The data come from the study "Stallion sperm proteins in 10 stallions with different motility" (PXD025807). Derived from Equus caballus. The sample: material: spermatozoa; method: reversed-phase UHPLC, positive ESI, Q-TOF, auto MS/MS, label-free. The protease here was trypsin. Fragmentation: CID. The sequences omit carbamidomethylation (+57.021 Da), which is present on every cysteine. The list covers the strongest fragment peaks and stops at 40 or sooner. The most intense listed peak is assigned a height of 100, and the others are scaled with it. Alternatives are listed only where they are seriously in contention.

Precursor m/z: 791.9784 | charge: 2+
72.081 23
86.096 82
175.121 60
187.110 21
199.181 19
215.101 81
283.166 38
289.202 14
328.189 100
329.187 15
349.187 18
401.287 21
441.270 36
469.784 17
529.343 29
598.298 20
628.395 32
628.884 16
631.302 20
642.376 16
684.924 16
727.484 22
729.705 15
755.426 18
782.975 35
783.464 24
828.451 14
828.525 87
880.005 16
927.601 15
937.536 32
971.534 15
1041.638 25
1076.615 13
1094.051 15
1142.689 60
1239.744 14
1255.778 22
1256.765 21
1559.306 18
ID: DVILTNVTVVQLLR [very high]
Elemental formula: C71H127N19O21
Mass error: -2.0 ppm
Intensity explained: 72%
Species: Equus caballus
Measured neutral mass: 1581.942 Da
Identified fragments:
72.081 23 imm(V)
86.096 82 imm(L/I)
175.121 60 y(1)
187.110 21 a(2)
199.181 19 ?
215.101 81 b(2)
283.166 38 ?
289.202 14 ?
328.189 100 b(3)
329.187 15 ?
349.187 18 ?
401.287 21 y(3)
441.270 36 b(4)
469.784 17 ?
529.343 29 y(4)
598.298 20 ?
628.395 32 y(11)²⁺
628.884 16 ?
631.302 20 ?
642.376 16 ?
684.924 16 y(12)²⁺
727.484 22 y(6)
729.705 15 ?
755.426 18 b(7)
782.975 35 precursor-H2O²⁺
783.464 24 precursor-NH3²⁺
828.451 14 ?
828.525 87 y(7)
880.005 16 ?
927.601 15 y(8)
937.536 32 b(9)-H2O
971.534 15 ?
1041.638 25 y(9)
1076.615 13 ?
1094.051 15 ?
1142.689 60 y(10)
1239.744 14 ?
1255.778 22 y(11)
1256.765 21 ?
1559.306 18 ?